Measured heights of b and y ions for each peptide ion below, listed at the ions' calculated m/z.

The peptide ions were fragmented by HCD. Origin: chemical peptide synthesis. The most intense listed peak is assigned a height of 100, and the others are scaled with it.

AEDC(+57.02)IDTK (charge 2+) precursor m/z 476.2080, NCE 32
147.113 11 y1
201.087 36 b2
248.160 46 y2
316.114 4 b3
363.187 31 y3
476.271 29 y4
636.302 23 y5
751.329 100 y6
880.372 15 y7

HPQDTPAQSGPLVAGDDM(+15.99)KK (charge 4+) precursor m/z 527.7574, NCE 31
147.113 4 y1
235.119 25 b2
239.606 1 b4++
269.139 1 y4++
275.208 3 y2
290.130 12 b5++
338.656 15 b6++
355.163 2 y6++
363.178 3 b3
363.858 5 y10+++
374.175 7 b7++
382.866 2 y11+++
390.681 12 y7++
422.243 7 y3
440.216 8 y8++
478.204 16 b4
481.720 2 b9++
496.758 4 y9++
510.231 1 b10++
510.592 4 y15+++
537.270 7 y4
545.284 19 y10++
573.795 17 y11++
579.252 100 b5
617.311 34 y12++
664.833 2 b13++
681.340 13 y13++
700.352 2 b14++
709.319 38 y6
716.859 9 y14++
747.342 25 b7
765.385 9 y15++
780.356 79 y7
875.401 3 b8
879.424 24 y8
992.508 4 y9
1019.454 3 b10
1089.561 5 y10
1146.582 3 y11
1233.614 3 y12

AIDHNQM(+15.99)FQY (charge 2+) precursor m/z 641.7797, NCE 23
182.081 21 y1
185.128 6 b2
276.132 30 b5++
300.155 1 b3
310.140 29 y2
340.162 4 b6++
413.679 45 b7++
437.214 3 b4
457.208 10 y3
487.213 48 b8++
551.243 100 b9++
604.244 4 y4
679.316 23 b6
732.302 1 y5
826.351 82 b7
846.345 1 y6
973.420 71 b8
983.404 1 y7
1098.431 5 y8
1101.478 27 b9

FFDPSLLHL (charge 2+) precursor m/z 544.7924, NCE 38
132.102 1 y1
269.161 100 y2
295.144 10 b2
340.211 7 y6++
382.245 23 y3
410.171 6 b3
495.329 6 y4
582.361 9 y5
679.414 29 y6
794.441 6 y7
941.509 1 y8

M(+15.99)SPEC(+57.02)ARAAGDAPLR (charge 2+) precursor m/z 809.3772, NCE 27
175.119 12 y1
385.256 4 y3
456.293 100 y4
499.281 2 y10++
579.296 12 y11++
735.860 3 y14++
1162.462 51 b11
1233.499 3 b12
1443.635 4 b14

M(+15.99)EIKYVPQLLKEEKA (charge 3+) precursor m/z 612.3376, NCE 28
218.150 21 y2
277.085 32 b2
302.669 4 y5++
341.167 2 b5++
347.193 23 y3
359.211 16 y6++
390.169 34 b3
390.702 8 b6++
415.753 15 y7++
439.228 15 b7++
476.235 12 y4
503.257 45 b8++
518.264 6 b4
528.308 100 y9++
559.799 26 b9++
577.843 6 y10++
604.330 47 y5
616.341 9 b10++
659.374 18 y11++
681.328 22 b5
717.414 50 y6
723.422 31 y12++
744.910 23 b12++
779.964 24 y13++
780.396 70 b6
809.431 20 b13++
830.498 33 y7
844.485 3 y14++
873.479 7 b14++
877.449 3 b7
958.557 6 y8
1005.507 19 b8
1055.609 23 y9
1118.591 6 b9
1231.676 4 b10
1317.741 2 y11

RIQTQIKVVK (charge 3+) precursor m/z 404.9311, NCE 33
147.113 78 y1
199.629 9 b3++
237.176 2 y4++
246.181 55 y2
250.153 8 b4++
270.192 83 b2
293.718 5 y5++
314.182 4 b5++
345.250 43 y3
398.251 96 b3
408.271 3 y7++
434.772 2 b7++
472.300 10 y8++
473.345 48 y4
484.306 64 b8++
499.299 67 b4
533.840 9 b9++
586.429 33 y5
627.357 100 b5
714.487 7 y6
740.441 88 b6
815.535 4 y7
868.536 22 b7
967.605 3 b8

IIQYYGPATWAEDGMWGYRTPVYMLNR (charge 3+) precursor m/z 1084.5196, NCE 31
175.119 12 y1
227.175 24 b2
355.234 59 b3
402.246 2 y3
518.297 14 b4
575.313 4 y9++
685.356 4 y11++
872.427 83 y14++
892.471 8 y7
929.940 8 y15++
994.461 10 y16++
1029.980 19 y17++
1123.020 24 y18++
1173.543 18 y19++
1209.062 4 y20++
1257.588 47 y21++
1278.604 5 b22++
1286.099 100 y22++
1367.631 48 y23++
1449.162 32 y24++
1513.192 7 y25++
1743.846 4 y14